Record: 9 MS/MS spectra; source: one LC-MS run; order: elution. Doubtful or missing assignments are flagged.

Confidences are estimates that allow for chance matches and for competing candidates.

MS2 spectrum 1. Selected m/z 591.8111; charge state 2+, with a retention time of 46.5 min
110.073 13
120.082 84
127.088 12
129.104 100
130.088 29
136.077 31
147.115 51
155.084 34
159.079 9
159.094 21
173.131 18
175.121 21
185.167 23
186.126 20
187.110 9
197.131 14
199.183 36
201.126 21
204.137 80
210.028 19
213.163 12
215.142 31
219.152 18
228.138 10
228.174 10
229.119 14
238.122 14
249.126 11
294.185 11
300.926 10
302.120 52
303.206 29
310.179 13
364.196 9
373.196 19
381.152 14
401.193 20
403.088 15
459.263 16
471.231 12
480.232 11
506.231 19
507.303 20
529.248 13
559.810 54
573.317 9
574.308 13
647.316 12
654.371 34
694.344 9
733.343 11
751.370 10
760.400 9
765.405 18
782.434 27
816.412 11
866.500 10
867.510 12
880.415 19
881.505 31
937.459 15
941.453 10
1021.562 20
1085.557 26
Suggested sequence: PGM[+15.9949]VQFGFVGK [very strong, 99%]
Mods: oxidation on M3 | Theoretical neutral mass: 1181.5903 Da | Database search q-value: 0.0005 | Protein: Aldehyde-alcohol dehydrogenase (adhE, A0AB35G039) | Location: 509-519
Fragment matches: 120.082 imm F, 127.088 a2+, 129.104 y1-H2O+, 130.088 y1-NH3+, 147.115 y1+, 155.084 b2+, 186.126 y2-H2O+, 187.110 y2-NH3+, 204.137 y2+, 228.138 VQ internal, 238.122 b3-CH4SO+, 302.120 b3+, 303.206 y3+, 373.196 a4+, 401.193 b4+, 480.232 QFGF internal, 507.303 y5+, 529.248 b5+, 559.810 precursor-CH4SO++, 654.371 y6+, 733.343 b7+, 765.405 y7-NH3+, 782.434 y7+, 816.412 b8-CH4SO+, 880.415 b8+, 881.505 y8+, 1021.562 y10-CH4SO+, 1085.557 y10+

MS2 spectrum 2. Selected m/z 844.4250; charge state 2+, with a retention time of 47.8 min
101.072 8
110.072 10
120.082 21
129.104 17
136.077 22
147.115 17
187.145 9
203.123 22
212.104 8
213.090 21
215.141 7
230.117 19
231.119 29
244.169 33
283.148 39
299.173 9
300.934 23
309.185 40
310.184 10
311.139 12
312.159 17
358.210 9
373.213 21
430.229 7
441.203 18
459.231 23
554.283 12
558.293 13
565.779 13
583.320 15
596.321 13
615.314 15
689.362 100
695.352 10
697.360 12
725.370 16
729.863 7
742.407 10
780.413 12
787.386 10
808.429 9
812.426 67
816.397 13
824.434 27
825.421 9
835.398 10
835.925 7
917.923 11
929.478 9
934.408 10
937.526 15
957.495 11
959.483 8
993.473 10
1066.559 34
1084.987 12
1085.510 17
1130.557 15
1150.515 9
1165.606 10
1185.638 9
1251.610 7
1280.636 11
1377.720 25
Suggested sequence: YFPDVEIVETHNPK [strong, 90%]
Mods: none | Theoretical neutral mass: 1686.8253 Da
Fragment matches: 110.072 imm H, 120.082 imm F, 129.104 y1-H2O+, 136.077 imm Y, 147.115 y1+, 212.104 NP internal, 213.090 PD internal, 244.169 y2+, 283.148 a2+, 311.139 b2+, 312.159 PDV internal, 358.210 y3+, 441.203 PDVE internal, 459.231 FPDV internal, 583.320 y10++, 596.321 y5+, 689.362 y12++, 725.370 y6+, 824.434 y7+, 835.925 precursor-NH3++, 937.526 y8+, 1066.559 y9+, 1165.606 y10+, 1280.636 y11+, 1377.720 y12+

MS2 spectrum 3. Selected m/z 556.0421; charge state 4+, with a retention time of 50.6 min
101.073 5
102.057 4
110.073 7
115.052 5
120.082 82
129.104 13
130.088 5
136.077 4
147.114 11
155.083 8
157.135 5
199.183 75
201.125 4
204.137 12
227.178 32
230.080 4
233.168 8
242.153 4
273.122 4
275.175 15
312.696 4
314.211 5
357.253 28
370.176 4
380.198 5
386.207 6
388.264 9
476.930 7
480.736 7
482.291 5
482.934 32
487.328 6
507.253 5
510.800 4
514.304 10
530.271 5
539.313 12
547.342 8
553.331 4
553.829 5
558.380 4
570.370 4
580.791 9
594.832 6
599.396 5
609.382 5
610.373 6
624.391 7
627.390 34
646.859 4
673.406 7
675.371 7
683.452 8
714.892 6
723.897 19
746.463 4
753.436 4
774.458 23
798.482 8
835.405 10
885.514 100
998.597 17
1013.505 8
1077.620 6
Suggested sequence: LHEPTAGEILFN[+0.9840]GEDVTHLK [weak, 50%]; anything else [weak, 50%]
Fragment matches: 102.057 imm E, 110.073 imm H, 120.082 imm F, 129.104 y1-H2O+, 130.088 y1-NH3+, 147.114 y1+, 380.198 b3+, 507.253 y9++, 580.791 y10++, 835.405 b8+, 1013.505 y9+

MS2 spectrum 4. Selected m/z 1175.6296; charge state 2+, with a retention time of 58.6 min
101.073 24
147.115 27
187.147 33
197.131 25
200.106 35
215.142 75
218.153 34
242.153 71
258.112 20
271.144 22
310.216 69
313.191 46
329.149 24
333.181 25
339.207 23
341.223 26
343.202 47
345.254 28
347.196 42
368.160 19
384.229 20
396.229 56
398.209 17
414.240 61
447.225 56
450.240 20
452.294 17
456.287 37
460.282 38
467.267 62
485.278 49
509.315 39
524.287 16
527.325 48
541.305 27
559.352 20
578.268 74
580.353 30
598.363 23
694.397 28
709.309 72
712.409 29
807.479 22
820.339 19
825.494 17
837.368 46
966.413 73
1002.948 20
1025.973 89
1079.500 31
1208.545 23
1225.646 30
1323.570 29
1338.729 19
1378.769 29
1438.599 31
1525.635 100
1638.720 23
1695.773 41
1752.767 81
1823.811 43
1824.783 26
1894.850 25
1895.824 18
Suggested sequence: LVQEALNNELSETTTFVIAEK with an M+1 precursor [strong, 85%]; anything else [very weak, 15%]
Mods: none | Theoretical neutral mass: 2348.2111 Da | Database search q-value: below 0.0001 | Protein: ABC transporter ATP-binding protein (KII88_01765, A0AB35FXC8) | Location: 505-525
Fragment matches: 101.073 imm Q, 147.115 y1+, 341.223 b3+, 347.196 y3+, 460.282 y4+, 541.305 b5+, 559.352 y5+, 1225.646 y11+, 1338.729 y12+

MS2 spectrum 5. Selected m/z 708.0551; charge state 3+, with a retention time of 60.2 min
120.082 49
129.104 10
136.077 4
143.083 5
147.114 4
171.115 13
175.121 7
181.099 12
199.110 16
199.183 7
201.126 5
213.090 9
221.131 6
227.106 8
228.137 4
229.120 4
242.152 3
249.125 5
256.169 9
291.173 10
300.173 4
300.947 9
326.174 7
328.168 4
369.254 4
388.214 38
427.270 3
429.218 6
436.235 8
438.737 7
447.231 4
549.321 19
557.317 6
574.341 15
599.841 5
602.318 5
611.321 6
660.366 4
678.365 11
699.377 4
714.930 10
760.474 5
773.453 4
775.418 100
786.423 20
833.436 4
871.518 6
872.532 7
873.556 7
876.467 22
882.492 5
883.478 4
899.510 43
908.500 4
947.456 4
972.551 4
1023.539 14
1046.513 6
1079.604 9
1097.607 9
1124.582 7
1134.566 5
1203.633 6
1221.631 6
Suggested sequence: KAVQFPDLPTFTPELFNR with an M+2 precursor [very strong, 99%]
Mods: none | Theoretical neutral mass: 2119.1102 Da | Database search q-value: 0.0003
Fragment matches: 120.082 imm F, 171.115 AV internal, 175.121 y1+, 181.099 PT-H2O internal, 199.110 PT internal, 201.126 DL-CO internal, 213.090 PD internal, 221.131 TF-CO internal, 227.106 PE internal, 228.137 VQ internal, 229.120 DL internal, 249.125 TF internal, 326.174 PDL internal, 388.214 y6++, 427.270 b4+, 436.235 y3+, 438.737 y7++, 447.231 PTFT internal, 549.321 y4+, 557.317 b5-NH3+, 574.341 b5+, 602.318 y10-H2O++, 611.321 y10++, 678.365 y5+, 775.418 y6+, 786.423 b7+, 871.518 a8+, 876.467 y7+, 899.510 b8+, 1023.539 y8+, 1079.604 b10-H2O+, 1097.607 b10+, 1124.582 y9+, 1203.633 y10-H2O+, 1221.631 y10+

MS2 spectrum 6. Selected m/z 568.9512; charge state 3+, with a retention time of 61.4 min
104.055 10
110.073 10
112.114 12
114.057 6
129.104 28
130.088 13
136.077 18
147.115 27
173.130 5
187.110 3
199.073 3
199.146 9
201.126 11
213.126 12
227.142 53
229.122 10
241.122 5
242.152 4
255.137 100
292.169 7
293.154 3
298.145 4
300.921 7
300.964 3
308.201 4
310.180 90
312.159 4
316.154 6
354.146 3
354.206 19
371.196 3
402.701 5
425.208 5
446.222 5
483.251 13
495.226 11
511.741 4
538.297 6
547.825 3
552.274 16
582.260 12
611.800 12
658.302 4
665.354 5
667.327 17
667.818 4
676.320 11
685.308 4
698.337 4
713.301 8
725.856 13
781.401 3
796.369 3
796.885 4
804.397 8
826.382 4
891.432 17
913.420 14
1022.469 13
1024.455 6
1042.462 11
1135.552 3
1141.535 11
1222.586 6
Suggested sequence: [+26.0157]-LDVESLMSHELDYK [strong, 85%]; anything else [very weak, 15%]
Mods: an acetaldehyde adduct on the N-terminus | Theoretical neutral mass: 1703.8076 Da | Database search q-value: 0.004 | Protein: Zinc-dependent alcohol dehydrogenase family protein (KII88_01880, A0AB35FY11) | Location: 300-313
Fragment matches: 104.055 imm M, 110.073 imm H, 112.114 a1+, 129.104 y1-H2O+, 130.088 y1-NH3+, 136.077 imm Y, 147.115 y1+, 173.130 SL-CO internal, 201.126 SL internal, 227.142 a2+, 229.122 VE internal, 255.137 b2+, 292.169 y2-H2O+, 293.154 y2-NH3+, 298.145 VES-H2O internal, 310.180 y2+, 316.154 VES internal, 354.146 SHE internal, 354.206 b3+, 402.701 y6++, 425.208 y3+, 446.222 y7++, 483.251 b4+, 495.226 HELD internal, 511.741 y8++, 538.297 y4+, 552.274 b5-H2O+, 611.800 y10++, 665.354 b6-H2O+, 676.320 y11++, 698.337 b12++, 725.856 y12++, 804.397 y6+, 891.432 y7+, 1022.469 y8+, 1135.552 y9+, 1222.586 y10+

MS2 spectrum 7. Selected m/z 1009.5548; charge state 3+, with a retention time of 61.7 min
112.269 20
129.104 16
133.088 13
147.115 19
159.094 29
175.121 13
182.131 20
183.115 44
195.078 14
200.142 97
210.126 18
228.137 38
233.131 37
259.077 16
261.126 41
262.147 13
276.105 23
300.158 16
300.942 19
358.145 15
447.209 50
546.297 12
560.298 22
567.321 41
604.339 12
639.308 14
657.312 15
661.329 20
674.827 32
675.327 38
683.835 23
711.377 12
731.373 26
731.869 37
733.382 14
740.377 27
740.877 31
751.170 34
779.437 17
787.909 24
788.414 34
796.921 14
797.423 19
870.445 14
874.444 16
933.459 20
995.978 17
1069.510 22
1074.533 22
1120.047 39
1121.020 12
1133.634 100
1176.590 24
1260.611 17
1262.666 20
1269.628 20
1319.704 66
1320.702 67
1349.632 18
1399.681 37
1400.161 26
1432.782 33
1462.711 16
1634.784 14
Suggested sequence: QM[+15.9949]VEAGLANHIDALLIGEPSGIQLDYIK with an M+2 precursor [strong, 90%]
Mods: oxidation on M2 | Theoretical neutral mass: 3023.5638 Da | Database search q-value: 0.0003 | Protein: ArgE/DapE family deacylase (KII88_01210, A0AB35FXL8) | Location: 144-171
Fragment matches: 129.104 y1-H2O+, 147.115 y1+, 259.077 b2-NH3+, 276.105 b2+, 300.158 VEA internal, 358.145 b3-NH3+, 567.321 y10++, 639.308 b12-H2O++, 674.827 b13-H2O++, 675.327 b13-NH3++, 683.835 b13++, 731.373 b14-H2O++, 731.869 b14-NH3++, 740.377 b14++, 740.877 b14++ iso1, 779.437 y6+, 787.909 b15-H2O++, 788.414 b15-NH3++, 796.921 b15++, 797.423 b15++ iso1, 1133.634 y10+, 1262.666 y11+, 1319.704 y12+, 1320.702 y12+ iso1, 1349.632 b13-NH3+, 1432.782 y13+, 1462.711 b14-NH3+

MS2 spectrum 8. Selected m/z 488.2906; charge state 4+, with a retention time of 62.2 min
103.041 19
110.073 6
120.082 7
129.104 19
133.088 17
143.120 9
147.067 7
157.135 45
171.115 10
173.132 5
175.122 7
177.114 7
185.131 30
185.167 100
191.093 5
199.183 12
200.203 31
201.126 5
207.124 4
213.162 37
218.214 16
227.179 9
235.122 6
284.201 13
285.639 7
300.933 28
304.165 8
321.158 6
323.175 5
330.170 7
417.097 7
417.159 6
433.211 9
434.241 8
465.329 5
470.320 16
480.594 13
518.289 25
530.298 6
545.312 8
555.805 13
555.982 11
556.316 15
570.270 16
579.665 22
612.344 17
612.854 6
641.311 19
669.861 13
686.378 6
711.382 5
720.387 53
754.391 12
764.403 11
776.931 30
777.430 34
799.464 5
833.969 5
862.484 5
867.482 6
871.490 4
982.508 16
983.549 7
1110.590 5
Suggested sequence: LVALITDLKDILAHEER with an M+1 precursor [very strong, 99%]
Mods: none | Theoretical neutral mass: 1948.0993 Da | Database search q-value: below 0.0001
Fragment matches: 110.073 imm H, 143.120 VA-CO internal, 157.135 AL-CO internal, 171.115 VA internal, 175.122 y1+, 185.131 AL internal, 185.167 a2+, 199.183 LI-CO internal, 213.162 b2+, 227.179 LI internal, 284.201 b3+, 285.639 y4++, 304.165 y2+, 321.158 y5++, 330.170 ITD internal, 433.211 y3+, 434.241 y7++, 480.594 y12+++, 518.289 y13+++, 555.805 y9++, 555.982 y14+++, 556.316 y14+++ iso1, 570.270 y4+, 579.665 y15+++, 612.344 y10++, 641.311 y5+, 669.861 y11++, 711.382 y12-H2O++, 720.387 y12++, 754.391 y6+, 776.931 y13++, 777.430 y13++ iso1, 867.482 y7+, 982.508 y8+, 1110.590 y9+

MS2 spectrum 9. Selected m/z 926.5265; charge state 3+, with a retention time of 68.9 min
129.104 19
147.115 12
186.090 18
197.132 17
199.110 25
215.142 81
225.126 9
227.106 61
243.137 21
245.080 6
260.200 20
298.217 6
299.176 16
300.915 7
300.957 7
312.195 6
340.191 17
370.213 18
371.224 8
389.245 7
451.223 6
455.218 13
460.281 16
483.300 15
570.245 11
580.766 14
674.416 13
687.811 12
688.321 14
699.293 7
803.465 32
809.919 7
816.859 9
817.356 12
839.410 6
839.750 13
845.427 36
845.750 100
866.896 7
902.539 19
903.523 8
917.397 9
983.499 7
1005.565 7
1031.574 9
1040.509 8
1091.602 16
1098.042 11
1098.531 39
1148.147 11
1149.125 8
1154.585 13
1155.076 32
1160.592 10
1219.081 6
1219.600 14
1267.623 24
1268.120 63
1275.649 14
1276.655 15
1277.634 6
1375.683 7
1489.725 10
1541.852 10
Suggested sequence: GQLAILGN[+0.9840]GVVVNPEALLAEIDKVESK [strong, 85%]; anything else [very weak, 15%]
Mods: deamidation on N8 | Theoretical neutral mass: 2776.5222 Da | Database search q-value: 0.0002
Fragment matches: 129.104 y1-H2O+, 147.115 y1+, 186.090 b2+, 299.176 b3+, 370.213 b4+, 483.300 b5+, 1005.565 y19++, 1091.602 y21++, 1148.147 y22++, 1541.852 y14+

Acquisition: Recorded for this sample: material: bacterial cells; medium: meat simulation medium; time: exponential growth phase. Digestion was done with trypsin. Peptides were fragmented with HCD and the spectra were recorded on Q Exactive HF-X.